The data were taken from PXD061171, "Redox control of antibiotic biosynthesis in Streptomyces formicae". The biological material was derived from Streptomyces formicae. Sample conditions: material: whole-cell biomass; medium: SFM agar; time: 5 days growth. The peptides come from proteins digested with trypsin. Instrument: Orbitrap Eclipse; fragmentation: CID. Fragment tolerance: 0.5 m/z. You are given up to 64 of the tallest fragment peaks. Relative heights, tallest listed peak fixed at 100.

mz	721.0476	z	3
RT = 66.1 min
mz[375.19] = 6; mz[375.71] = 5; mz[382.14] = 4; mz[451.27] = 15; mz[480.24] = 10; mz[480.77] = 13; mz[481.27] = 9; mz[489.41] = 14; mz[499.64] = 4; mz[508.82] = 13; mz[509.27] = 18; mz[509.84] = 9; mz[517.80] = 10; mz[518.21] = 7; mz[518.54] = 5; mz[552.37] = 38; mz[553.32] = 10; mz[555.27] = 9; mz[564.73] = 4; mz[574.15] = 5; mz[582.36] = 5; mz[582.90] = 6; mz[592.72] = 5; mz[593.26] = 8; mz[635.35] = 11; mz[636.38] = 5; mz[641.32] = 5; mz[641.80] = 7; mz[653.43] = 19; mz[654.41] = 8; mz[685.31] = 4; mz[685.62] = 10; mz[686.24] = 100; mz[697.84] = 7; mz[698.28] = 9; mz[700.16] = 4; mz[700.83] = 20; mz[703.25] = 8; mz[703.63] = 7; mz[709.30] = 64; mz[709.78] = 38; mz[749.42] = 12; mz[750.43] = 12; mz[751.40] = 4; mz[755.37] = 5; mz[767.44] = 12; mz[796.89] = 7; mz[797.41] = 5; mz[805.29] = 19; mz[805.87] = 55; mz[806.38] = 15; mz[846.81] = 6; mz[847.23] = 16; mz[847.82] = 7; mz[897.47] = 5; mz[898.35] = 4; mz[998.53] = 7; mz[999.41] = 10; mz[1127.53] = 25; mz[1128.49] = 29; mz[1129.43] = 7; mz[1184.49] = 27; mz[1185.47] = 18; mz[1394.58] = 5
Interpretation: [+304.2071]-GGTDDFTEGPLNTTK[+304.2071]
Confidence in the match: secure, 99%
Modified residues: a TMTpro tag on the N-terminus and a TMTpro tag on K15
Elemental formula: C81[13C]14H151N19[15N]4O33
Cleavages seen: 10 of 14
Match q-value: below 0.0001
Observed mass: 2160.121 Da
Residues the ladder does not order: G1-D4, D5-F6
Ion assignments:
mz[375.19] = 6 none; mz[375.71] = 5 none; mz[382.14] = 4 none; mz[451.27] = 15 y1; mz[480.24] = 10 none; mz[480.77] = 13 none; mz[481.27] = 9 none; mz[489.41] = 14 y6^2; mz[499.64] = 4 none; mz[508.82] = 13 y7-18^2; mz[509.27] = 18 none; mz[509.84] = 9 none; mz[517.80] = 10 y7^2; mz[518.21] = 7 none; mz[518.54] = 5 none; mz[552.37] = 38 y2; mz[553.32] = 10 y2 isotope; mz[555.27] = 9 b8-18^2; mz[564.73] = 4 none; mz[574.15] = 5 none; mz[582.36] = 5 y8^2; mz[582.90] = 6 none; mz[592.72] = 5 b9^2; mz[593.26] = 8 none; mz[635.35] = 11 b4; mz[636.38] = 5 none; mz[641.32] = 5 b10^2; mz[641.80] = 7 none; mz[653.43] = 19 y3; mz[654.41] = 8 y3 isotope; mz[685.31] = 4 none; mz[685.62] = 10 none; mz[686.24] = 100 none; mz[697.84] = 7 none; mz[698.28] = 9 none; mz[700.16] = 4 none; mz[700.83] = 20 none; mz[703.25] = 8 none; mz[703.63] = 7 none; mz[709.30] = 64 none; mz[709.78] = 38 none; mz[749.42] = 12 y4-18; mz[750.43] = 12 b5 or y4-17; mz[751.40] = 4 none; mz[755.37] = 5 none; mz[767.44] = 12 y4; mz[796.89] = 7 none; mz[797.41] = 5 none; mz[805.29] = 19 none; mz[805.87] = 55 b13^2; mz[806.38] = 15 none; mz[846.81] = 6 none; mz[847.23] = 16 none; mz[847.82] = 7 none; mz[897.47] = 5 b6; mz[898.35] = 4 none; mz[998.53] = 7 b7; mz[999.41] = 10 none; mz[1127.53] = 25 b8; mz[1128.49] = 29 none; mz[1129.43] = 7 none; mz[1184.49] = 27 b9; mz[1185.47] = 18 b9 isotope; mz[1394.58] = 5 b11